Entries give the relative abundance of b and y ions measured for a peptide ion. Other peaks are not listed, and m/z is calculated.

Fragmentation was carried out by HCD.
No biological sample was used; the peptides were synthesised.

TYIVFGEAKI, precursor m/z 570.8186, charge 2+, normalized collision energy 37
132.102 = 22 (y1)
260.197 = 25 (y2)
265.118 = 100 (b2)
331.234 = 14 (y3)
378.202 = 10 (b3)
517.298 = 12 (y5)
664.366 = 23 (y6)
763.435 = 14 (y7)

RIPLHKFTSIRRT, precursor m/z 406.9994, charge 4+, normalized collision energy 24
120.066 = 11 (y1)
184.126 = 2 (b3^2+)
270.192 = 15 (b2)
309.198 = 20 (b5^2+)
336.870 = 5 (y8^3+)
367.219 = 3 (y6^2+)
373.245 = 28 (b6^2+)
382.556 = 36 (y9^3+)
440.754 = 57 (y7^2+)
452.602 = 5 (y11^3+)
480.329 = 53 (b4)
504.801 = 100 (y8^2+)
573.331 = 25 (y9^2+)
617.388 = 9 (b5)
678.399 = 6 (y11^2+)

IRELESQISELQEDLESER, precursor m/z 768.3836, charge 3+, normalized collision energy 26
175.119 = 14 (y1)
304.162 = 4 (y2)
391.194 = 30 (y3)
428.730 = 7 (b7^2+)
485.272 = 20 (b8^2+)
503.228 = 13 (y8^2+)
520.236 = 28 (y4)
528.788 = 16 (b9^2+)
559.770 = 15 (y9^2+)
593.309 = 32 (b10^2+)
633.320 = 25 (y5)
641.362 = 22 (b5)
649.851 = 28 (b11^2+)
667.807 = 11 (y11^2+)
713.880 = 5 (b12^2+)
748.347 = 51 (y6)
778.402 = 12 (b13^2+)
835.915 = 22 (b14^2+)
856.452 = 69 (b7)
877.390 = 100 (y7)
892.457 = 7 (b15^2+)
969.536 = 45 (b8)
1005.448 = 95 (y8)
1056.568 = 17 (b9)
1118.532 = 27 (y9)
1185.611 = 60 (b10)
1247.575 = 15 (y10)
1298.695 = 20 (b11)
1334.607 = 24 (y11)

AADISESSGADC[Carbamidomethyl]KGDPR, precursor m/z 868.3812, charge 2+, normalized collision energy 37
143.081 = 6 (b2)
175.119 = 12 (y1)
258.108 = 25 (b3)
272.172 = 100 (y2)
458.225 = 3 (b5)
572.315 = 3 (y5)
732.346 = 5 (y6)
975.431 = 6 (y9)
1062.463 = 3 (y10)
1149.495 = 4 (y11)
1365.570 = 4 (y13)

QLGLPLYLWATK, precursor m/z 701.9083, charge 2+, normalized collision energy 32
147.113 = 5 (y1)
242.150 = 31 (b2)
248.160 = 11 (y2)
299.171 = 33 (b3)
319.198 = 10 (y3)
412.255 = 8 (b4)
496.284 = 21 (y8^2+)
505.277 = 24 (y4)
552.826 = 1 (y9^2+)
581.337 = 1 (y10^2+)
618.361 = 12 (y5)
781.424 = 20 (y6)
894.508 = 8 (y7)
991.561 = 100 (y8)
1104.645 = 4 (y9)
1161.667 = 27 (y10)
1274.751 = 2 (y11)

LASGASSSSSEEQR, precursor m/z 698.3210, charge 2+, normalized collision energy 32
175.119 = 8 (y1)
185.128 = 40 (b2)
272.160 = 10 (b3)
303.178 = 17 (y2)
329.182 = 11 (b4)
400.219 = 9 (b5)
411.683 = 1 (y7^2+)
432.220 = 9 (y3)
455.199 = 1 (y8^2+)
487.251 = 2 (b6)
498.715 = 3 (y9^2+)
534.234 = 1 (y10^2+)
561.263 = 6 (y4)
562.744 = 2 (y11^2+)
574.283 = 1 (b7)
606.260 = 5 (y12^2+)
641.779 = 2 (y13^2+)
648.295 = 20 (y5)
661.315 = 1 (b8)
735.327 = 38 (y6)
822.359 = 53 (y7)
909.391 = 65 (y8)
996.423 = 100 (y9)
1067.460 = 21 (y10)
1124.481 = 29 (y11)
1211.513 = 46 (y12)
1282.551 = 6 (y13)

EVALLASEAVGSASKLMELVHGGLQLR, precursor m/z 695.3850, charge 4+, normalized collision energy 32
175.119 = 10 (y1)
229.118 = 31 (b2)
288.203 = 2 (y2)
300.155 = 32 (b3)
390.727 = 31 (y7^2+)
413.239 = 20 (b4)
440.262 = 6 (y8^2+)
496.804 = 5 (y9^2+)
526.324 = 10 (b5)
580.326 = 3 (y16^3+)
586.367 = 5 (y5)
597.361 = 4 (b6)
599.333 = 5 (y17^3+)
632.356 = 15 (y18^3+)
643.389 = 33 (y6)
656.035 = 20 (y19^3+)
683.387 = 8 (y12^2+)
684.393 = 5 (b7)
699.049 = 15 (y20^3+)
728.060 = 55 (y21^3+)
747.435 = 4 (y13^2+)
751.739 = 100 (y22^3+)
780.448 = 40 (y7)
789.434 = 67 (y23^3+)
790.951 = 9 (y14^2+)
826.469 = 13 (y15^2+)
827.128 = 18 (y24^3+)
829.445 = 4 (b17^2+)
850.807 = 25 (y25^3+)
869.985 = 13 (y16^2+)
879.516 = 20 (y8)
898.496 = 73 (y17^2+)
948.030 = 28 (y18^2+)
983.541 = 29 (b10)
983.549 = 29 (y19^2+)
1048.070 = 7 (y20^2+)
1091.586 = 17 (y21^2+)
1127.105 = 9 (y22^2+)
1127.594 = 15 (b12)
1252.683 = 4 (y11)

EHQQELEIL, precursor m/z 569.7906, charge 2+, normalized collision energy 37
132.102 = 52 (y1)
245.186 = 38 (y2)
267.109 = 51 (b2)
326.638 = 6 (b5^2+)
395.167 = 57 (b3)
523.226 = 38 (b4)
652.269 = 100 (b5)
765.353 = 69 (b6)
894.395 = 56 (b7)
1007.479 = 3 (b8)